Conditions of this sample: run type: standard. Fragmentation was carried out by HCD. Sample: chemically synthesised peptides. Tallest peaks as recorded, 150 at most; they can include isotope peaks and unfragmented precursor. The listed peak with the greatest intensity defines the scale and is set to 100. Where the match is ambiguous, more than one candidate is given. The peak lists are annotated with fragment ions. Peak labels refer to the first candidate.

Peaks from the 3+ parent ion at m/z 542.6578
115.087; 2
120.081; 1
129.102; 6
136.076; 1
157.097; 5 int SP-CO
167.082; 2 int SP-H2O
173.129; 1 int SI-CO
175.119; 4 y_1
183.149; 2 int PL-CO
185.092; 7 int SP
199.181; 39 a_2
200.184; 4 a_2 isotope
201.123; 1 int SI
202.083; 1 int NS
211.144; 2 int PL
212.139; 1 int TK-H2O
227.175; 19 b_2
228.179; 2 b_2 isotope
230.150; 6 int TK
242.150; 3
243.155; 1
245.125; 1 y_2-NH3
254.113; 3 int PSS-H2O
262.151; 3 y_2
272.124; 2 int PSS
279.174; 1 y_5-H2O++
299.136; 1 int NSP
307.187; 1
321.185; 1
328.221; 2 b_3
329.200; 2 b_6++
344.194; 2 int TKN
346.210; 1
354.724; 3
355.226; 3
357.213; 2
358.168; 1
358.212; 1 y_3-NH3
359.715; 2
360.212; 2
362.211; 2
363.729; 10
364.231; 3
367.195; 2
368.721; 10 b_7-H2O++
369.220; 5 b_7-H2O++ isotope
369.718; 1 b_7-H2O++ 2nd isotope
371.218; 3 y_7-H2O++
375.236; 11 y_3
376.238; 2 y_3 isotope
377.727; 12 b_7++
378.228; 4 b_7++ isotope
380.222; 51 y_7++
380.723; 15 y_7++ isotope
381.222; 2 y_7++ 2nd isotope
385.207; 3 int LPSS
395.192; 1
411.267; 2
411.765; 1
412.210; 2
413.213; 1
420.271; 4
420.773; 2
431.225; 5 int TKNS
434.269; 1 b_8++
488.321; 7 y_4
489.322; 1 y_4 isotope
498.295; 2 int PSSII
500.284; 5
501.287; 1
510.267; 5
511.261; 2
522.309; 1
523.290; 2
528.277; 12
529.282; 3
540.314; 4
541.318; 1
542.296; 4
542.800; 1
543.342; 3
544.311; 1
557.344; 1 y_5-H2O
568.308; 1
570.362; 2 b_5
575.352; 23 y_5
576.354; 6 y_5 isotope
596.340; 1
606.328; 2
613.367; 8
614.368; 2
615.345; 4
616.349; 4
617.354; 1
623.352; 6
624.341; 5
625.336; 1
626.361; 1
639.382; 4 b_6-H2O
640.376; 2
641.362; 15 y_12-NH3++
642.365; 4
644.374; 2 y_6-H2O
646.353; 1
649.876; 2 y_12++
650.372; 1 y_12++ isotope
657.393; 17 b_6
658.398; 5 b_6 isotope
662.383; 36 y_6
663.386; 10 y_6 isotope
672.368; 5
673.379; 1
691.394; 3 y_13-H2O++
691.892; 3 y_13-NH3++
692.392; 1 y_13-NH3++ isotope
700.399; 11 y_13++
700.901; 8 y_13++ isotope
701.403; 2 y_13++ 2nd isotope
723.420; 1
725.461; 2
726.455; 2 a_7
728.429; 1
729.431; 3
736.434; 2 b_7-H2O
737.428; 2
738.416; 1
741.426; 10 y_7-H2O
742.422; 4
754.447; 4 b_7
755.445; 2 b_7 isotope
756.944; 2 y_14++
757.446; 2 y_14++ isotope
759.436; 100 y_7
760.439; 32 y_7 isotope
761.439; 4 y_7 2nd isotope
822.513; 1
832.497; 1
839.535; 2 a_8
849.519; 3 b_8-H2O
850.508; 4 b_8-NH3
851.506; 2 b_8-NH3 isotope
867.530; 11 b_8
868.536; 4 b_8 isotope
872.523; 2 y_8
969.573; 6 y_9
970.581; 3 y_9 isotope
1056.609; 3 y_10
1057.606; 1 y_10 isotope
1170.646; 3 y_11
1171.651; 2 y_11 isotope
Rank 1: IITKNSPLPSSIISR
Posterior probability: 99%
Next best: n/a
Elemental formula: C72H128N20O22
Precursor mass error: +0.2 ppm
Bond coverage: 14 of 14